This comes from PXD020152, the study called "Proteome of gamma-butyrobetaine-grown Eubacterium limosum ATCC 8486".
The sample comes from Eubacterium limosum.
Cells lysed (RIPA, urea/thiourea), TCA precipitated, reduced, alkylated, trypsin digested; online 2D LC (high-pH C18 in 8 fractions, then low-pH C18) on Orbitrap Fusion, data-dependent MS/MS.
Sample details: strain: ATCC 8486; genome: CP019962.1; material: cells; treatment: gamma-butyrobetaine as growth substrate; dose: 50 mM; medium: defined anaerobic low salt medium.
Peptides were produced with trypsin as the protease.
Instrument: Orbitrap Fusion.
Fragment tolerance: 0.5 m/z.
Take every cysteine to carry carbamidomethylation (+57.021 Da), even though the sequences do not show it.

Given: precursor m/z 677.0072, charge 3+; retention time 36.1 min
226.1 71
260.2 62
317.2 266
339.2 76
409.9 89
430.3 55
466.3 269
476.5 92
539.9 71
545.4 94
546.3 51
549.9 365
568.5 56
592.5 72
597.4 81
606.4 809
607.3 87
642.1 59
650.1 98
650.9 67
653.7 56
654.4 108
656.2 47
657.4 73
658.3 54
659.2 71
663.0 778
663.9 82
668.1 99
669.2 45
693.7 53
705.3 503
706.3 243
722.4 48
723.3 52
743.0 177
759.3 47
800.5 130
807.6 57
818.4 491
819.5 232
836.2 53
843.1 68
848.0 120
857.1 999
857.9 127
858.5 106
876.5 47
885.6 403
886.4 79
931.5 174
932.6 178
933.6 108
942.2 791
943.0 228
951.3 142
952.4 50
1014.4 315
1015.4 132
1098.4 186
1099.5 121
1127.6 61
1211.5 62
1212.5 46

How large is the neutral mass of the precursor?
Result 2028.000 Da; calc: (m/z − 1.00728) × 3.

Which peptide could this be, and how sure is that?
1. HQDELVDGGFILCDIGLK (confidence 99%)

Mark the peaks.
260.2 -> y(2), 317.2 -> y(3), 409.9 -> y(7)++, 430.3 -> y(4), 466.3 -> y(8)++, 476.5 -> b(9)++, 539.9 -> y(9)++, 545.4 -> y(5), 549.9 -> b(10)++, 568.5 -> y(10)++, 606.4 -> b(11)++, 654.4 -> y(12)++, 663.0 -> b(12)++, 705.3 -> y(6), 706.3 -> y(6) isotope, 722.4 -> b(6), 743.0 -> b(13)++, 800.5 -> b(14)++, 818.4 -> y(7), 819.5 -> y(7) isotope, 848.0 -> b(15)-H2O++, 857.1 -> b(15)++, 885.6 -> b(16)++, 931.5 -> y(8), 942.2 -> b(17)++, 951.3 -> b(9), 952.4 -> b(9) isotope, 1098.4 -> b(10), 1099.5 -> b(10) isotope, 1211.5 -> b(11), 1212.5 -> b(11) isotope